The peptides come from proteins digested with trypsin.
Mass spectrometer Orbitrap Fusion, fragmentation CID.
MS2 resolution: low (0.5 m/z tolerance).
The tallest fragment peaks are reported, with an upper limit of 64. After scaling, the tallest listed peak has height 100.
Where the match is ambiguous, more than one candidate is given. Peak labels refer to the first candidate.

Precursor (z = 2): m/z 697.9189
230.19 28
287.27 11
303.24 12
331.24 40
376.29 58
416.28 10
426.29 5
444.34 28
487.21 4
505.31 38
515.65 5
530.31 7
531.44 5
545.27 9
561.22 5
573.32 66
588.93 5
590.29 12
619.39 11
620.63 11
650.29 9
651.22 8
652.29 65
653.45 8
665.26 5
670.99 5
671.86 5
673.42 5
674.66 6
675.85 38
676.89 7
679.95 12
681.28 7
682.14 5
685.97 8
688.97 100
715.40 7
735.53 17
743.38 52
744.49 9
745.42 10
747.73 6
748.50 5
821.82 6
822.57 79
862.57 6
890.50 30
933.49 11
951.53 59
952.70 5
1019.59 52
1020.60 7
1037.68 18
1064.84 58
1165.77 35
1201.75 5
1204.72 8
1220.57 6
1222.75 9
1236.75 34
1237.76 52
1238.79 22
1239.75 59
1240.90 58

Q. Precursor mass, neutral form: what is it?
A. Take the m/z, subtract 1.00728, multiply what remains by 2, and you get 1393.823 Da.

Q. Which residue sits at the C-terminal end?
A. Lysine (K)

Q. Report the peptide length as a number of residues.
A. Residues: 7.

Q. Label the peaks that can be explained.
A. 303.24 is a1+, 331.24 is b1+, 376.29 is y1+, 416.28 is a2+, 426.29 is b2-H2O+, 444.34 is b2+, 487.21 is y2-H2O+, 505.31 is y2+, 545.27 is a3+, 573.32 is b3+, 652.29 is y3+, 653.45 is y3+ M+1, 688.97 is precursor-H2O++, 715.40 is a4+, 743.38 is b4+, 744.49 is b4+ M+1, 822.57 is y4+, 862.57 is a5+, 890.50 is b5+, 933.49 is y5-H2O+, 951.53 is y5+, 952.70 is y5+ M+1, 1019.59 is b6+, 1020.60 is b6+ M+1

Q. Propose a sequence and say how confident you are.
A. [TMT6plex]-TIEK[Acetyl]FEK[TMT6plex] [0.99]

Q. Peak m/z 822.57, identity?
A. The signal at m/z 822.57 corresponds to y4+, namely the last 4 residues (KFEK), charge 1+.

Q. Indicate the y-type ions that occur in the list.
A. y1, y2, y3, y4 and y5.

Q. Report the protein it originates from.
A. Elongation factor 1-alpha 1 (EEF1A1, P68104), residues 38 to 44 (other genes whose proteins hold it: 2).